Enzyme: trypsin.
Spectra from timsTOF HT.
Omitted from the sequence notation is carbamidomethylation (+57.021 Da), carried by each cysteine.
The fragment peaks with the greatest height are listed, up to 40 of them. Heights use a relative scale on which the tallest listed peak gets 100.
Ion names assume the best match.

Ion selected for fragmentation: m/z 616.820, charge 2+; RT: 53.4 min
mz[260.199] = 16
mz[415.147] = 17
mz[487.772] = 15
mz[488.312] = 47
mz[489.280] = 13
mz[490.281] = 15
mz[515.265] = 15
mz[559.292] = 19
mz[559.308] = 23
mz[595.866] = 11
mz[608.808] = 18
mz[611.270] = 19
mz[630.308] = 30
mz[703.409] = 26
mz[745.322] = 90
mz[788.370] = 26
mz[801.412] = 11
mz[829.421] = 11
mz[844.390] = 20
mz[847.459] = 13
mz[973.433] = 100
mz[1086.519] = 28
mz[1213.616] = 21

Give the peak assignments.
- y2, 260.199
- y4, 488.312
- y10²⁺, 559.308
- b6, 630.308
- b7, 745.322
- b8, 844.390
- y7, 847.459
- b9, 973.433
- b10, 1086.519

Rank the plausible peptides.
{"DGGRPFDVELK": "99%"}

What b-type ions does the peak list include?
b6, b7, b8, b9 and b10.